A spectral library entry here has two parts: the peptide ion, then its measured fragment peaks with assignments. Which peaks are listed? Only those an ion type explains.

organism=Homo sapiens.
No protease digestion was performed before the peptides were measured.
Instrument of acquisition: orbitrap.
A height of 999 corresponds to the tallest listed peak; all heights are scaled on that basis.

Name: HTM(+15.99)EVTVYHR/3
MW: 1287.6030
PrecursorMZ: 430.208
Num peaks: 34
102.055 96 imm(E)
110.072 469 imm(H)
112.087 35 imm(R-NH3)
136.076 164 imm(Y)
158.093 40 y1-NH3
173.129 98 internal-VT-CO
175.119 366 y1
183.113 50 internal-VT-H2O
201.123 40 internal-VT
239.115 94 b2
249.090 20 internal-TM(+15.99)
258.101 93 b4 2+
287.659 45 y4 2+
295.151 58 y2-NH3
301.129 47 internal-YH
312.178 227 y2
378.136 19 internal-TM(+15.99)E
386.149 105 b3
451.194 506 b4-CH4SO
458.215 55 y3-NH3
475.242 999 y3
487.195 42 a4
497.181 68 b4-H2O
515.192 475 b4
550.261 40 b5-CH4SO
574.311 482 y4
586.264 225 a5
596.248 29 b5-H2O
614.258 111 b5
657.346 20 y5-H2O
675.358 656 y5
697.297 342 b6-H2O
715.308 210 b6
814.384 21 b7
Confidence in the match: 99%

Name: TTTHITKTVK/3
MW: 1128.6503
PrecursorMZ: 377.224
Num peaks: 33
84.082 483 imm(K-NH3)
86.097 275 imm(L/I)
110.072 509 imm(H)
129.103 924 y1-H2O
130.087 988 y1-NH3
147.113 505 y1
175.107 484 a2
185.093 81 b2-H2O
203.103 211 b2
211.119 44 internal-TH-CO
223.156 88 internal-HI-CO
230.150 78 internal-TK
239.114 459 internal-TH
246.181 114 y2
251.150 113 internal-HI
322.150 85 internal-TTH-H2O
340.161 154 internal-TTH
347.231 205 y3
352.198 127 internal-THI
371.220 56 precursor-H2O 3+
430.267 45 internal-TKTV
453.243 107 internal-TTHI
475.321 104 y4
505.803 103 y9-H2O 2+
554.298 45 b5
558.360 105 y5-H2O
576.372 514 y5
671.439 48 y6-H2O
689.457 727 y6
808.503 271 y7-H2O
909.545 173 y8-H2O
927.564 999 y8
1028.612 784 y9
Confidence in the match: 99%

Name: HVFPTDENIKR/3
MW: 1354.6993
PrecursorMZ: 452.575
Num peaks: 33
102.055 147 imm(E)
110.072 560 imm(H)
120.081 174 imm(F)
171.113 48 internal-PT-CO
175.119 269 y1
199.108 35 internal-PT
209.140 470 a2
217.134 61 internal-FP-CO
237.135 372 b2
245.129 37 internal-FP
265.676 63 y4 2+
303.215 158 y2
314.135 34 internal-PTD
366.192 323 b3-H2O
384.204 445 b3
387.710 43 y6 2+
416.299 147 y3
461.202 64 internal-FPTD
513.318 74 y4-NH3
530.341 231 y4
564.294 79 b5-H2O
641.371 236 y5-H2O
642.359 74 y5-NH3
659.384 300 y5
697.332 136 b6
757.385 52 y6-NH3
774.413 351 y6
857.450 78 y7-H2O
875.458 357 y7
955.494 57 y8-NH3
972.511 999 y8
1101.565 83 y9-H2O
1119.579 302 y9
Confidence in the match: 99%

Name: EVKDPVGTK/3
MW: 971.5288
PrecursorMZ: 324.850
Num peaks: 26
70.066 667 imm(P)
72.081 999 imm(V)
74.061 163 y1 2+
84.045 77 imm(E-H2O)
84.081 211 imm(K-NH3)
102.056 31 a1
116.071 46 y2-NH3 2+
129.103 416 y1-H2O
130.087 235 y1-NH3
131.081 41 internal-GT-CO
147.113 428 y1
159.077 71 internal-GT
201.124 50 a2
213.087 65 internal-DP
230.150 35 y2-H2O
244.130 31 internal-KD
248.161 94 y2
287.172 91 y3-H2O
305.183 740 y3
339.204 43 b3-H2O
341.182 53 internal-KDP
404.250 62 y4
454.230 687 b4-H2O
472.240 97 b4
551.283 381 b5-H2O
569.293 65 b5
Confidence in the match: 98%

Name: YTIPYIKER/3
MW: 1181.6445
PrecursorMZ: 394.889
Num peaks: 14
84.044 79 imm(E-H2O)
86.097 247 imm(L/I)
102.055 64 imm(E)
112.087 54 imm(R-NH3)
136.076 558 imm(Y)
175.119 319 y1
233.128 78 internal-PY-CO
237.123 51 a2
261.123 61 internal-PY
354.706 20 y5 2+
432.259 67 y3
545.343 167 y4
708.408 175 y5
805.462 999 y6
Confidence in the match: 95%